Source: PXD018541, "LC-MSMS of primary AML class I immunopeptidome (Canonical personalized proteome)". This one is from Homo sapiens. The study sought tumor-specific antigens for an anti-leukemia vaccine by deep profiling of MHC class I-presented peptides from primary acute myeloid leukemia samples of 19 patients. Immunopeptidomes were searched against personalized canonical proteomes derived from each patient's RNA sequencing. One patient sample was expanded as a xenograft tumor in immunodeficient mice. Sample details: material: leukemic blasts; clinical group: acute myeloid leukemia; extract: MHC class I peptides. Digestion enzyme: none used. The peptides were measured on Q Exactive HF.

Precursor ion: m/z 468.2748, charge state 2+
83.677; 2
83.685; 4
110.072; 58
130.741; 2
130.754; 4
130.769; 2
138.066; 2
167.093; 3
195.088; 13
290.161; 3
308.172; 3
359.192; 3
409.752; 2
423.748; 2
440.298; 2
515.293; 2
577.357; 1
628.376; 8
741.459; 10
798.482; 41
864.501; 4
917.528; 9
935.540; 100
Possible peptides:
* HGLLRPTAA: 99%
Theoretical neutral mass: 934.5348 Da
Explained intensity: 89%
From protein: Immunoglobulin lambda-like polypeptide 1 (IGLL1, P15814)
Taxon: Homo sapiens
Order not fixed by the main ion series: P6-A8
Fragment assignments:
mz,ion
110.07,H immonium
167.09,a2
195.09,b2
290.16,b3-H2O
308.17,b3
359.19,y4
423.75,b8++
440.30,int(GLLR)
515.29,y5
577.36,b5
628.38,y6
741.46,y7
798.48,y8
935.54,parent